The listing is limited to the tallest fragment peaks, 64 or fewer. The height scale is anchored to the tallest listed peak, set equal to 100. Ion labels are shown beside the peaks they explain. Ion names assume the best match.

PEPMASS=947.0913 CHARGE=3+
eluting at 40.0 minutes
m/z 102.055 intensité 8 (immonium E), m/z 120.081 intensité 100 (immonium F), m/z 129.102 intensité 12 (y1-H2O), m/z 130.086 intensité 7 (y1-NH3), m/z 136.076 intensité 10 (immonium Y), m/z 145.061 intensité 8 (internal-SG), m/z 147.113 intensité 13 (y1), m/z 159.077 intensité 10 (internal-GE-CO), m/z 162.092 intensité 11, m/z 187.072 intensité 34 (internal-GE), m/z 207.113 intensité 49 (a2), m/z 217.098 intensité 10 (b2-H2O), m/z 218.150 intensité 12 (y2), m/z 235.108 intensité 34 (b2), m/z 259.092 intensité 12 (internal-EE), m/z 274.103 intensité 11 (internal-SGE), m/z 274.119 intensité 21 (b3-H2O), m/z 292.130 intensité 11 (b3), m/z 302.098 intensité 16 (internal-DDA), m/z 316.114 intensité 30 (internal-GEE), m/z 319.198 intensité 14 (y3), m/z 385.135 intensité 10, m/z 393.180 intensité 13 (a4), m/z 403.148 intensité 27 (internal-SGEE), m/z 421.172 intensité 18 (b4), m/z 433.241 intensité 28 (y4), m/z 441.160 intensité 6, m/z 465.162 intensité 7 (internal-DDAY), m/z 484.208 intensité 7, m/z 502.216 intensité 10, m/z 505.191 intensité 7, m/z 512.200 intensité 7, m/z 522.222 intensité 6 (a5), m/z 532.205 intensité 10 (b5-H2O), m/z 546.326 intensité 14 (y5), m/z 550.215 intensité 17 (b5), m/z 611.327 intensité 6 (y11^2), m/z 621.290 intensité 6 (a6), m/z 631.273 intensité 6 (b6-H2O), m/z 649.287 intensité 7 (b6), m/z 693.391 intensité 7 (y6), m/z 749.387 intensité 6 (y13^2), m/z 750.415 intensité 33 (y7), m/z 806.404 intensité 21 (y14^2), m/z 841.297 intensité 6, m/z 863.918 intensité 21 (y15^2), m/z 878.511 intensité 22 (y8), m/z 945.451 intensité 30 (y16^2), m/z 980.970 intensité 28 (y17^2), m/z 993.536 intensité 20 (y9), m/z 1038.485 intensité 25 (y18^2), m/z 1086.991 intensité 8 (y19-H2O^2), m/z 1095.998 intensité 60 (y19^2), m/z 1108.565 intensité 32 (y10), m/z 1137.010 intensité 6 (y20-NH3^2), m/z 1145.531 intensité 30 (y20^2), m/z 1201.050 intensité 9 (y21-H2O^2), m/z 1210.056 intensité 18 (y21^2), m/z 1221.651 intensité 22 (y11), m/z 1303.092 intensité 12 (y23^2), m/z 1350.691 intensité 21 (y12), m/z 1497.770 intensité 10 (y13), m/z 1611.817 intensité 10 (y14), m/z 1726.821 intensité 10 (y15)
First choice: FSGEEVDDAYDNFEIDDKGFINTAK (high)
Mods: none; Mass error: +0.4 ppm; Explained intensity: 94%; Bonds covered: 23 of 24; Neutral mass: 2838.252 Da; Stretches of unproven order: F1-S2

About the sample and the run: Species of origin: Periplaneta americana. Conditions of this sample: material: brain tissue; treatment: commercial pesticide (Laxman Rekha). The proteins were cleaved with trypsin. Measured on Q Exactive (HCD).